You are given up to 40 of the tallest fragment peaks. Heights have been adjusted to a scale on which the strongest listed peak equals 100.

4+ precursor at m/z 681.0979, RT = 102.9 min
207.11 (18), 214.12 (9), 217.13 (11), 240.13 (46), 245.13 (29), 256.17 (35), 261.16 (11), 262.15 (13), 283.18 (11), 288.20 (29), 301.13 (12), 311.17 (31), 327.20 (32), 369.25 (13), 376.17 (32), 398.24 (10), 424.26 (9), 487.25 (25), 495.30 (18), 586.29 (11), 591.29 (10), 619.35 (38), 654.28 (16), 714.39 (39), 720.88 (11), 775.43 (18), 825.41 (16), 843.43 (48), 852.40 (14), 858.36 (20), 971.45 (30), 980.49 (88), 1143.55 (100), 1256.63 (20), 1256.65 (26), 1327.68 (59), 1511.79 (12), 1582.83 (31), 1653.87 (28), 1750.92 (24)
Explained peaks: [(261.16, "y2"), (487.25, "y4"), (714.39, "y6"), (843.43, "y7"), (980.49, "y8"), (1143.55, "y9"), (1256.63, "y10"), (1327.68, "y11"), (720.88, "y12++"), (1511.79, "y13"), (1582.83, "y14"), (1653.87, "y15"), (1750.92, "y16"), (245.13, "b2"), (654.28, "b5"), (858.36, "b7"), (971.45, "b8"), (217.13, "a2"), (214.12, "int AAA"), (240.13, "int PAA"), (256.17, "int AAL"), (301.13, "int YH"), (311.17, "int PAAA"), (327.20, "int AAAL"), (369.25, "int ALAI"), (376.17, "int PFM"), (424.26, "int PAAAL")]
Suggested sequence: FPFMMFGLPAAALAIYHEARPENK (prob. 99%)
Share of listed intensity explained: 78%
Bond coverage: 16 of 23
From protein: PTS system glucose-specific EIICBA component (ptsG, A0A0B6AIX7)
Protein positions: 281-304
Order not shown by the fragments: F1-P2, F3-M5, F6-G7, A19-R20, P21-E22, N23-K24

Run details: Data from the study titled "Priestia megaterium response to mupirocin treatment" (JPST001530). Origin (species): Priestia megaterium NBRC 15308 = ATCC 14581. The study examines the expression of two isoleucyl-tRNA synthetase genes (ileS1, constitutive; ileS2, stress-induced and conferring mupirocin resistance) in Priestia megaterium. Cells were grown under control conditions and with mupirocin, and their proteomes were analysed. Experimental condition: strain: NBRC 15308 (ATCC 14581). The protease used was trypsin. Analysis was carried out on Q Exactive.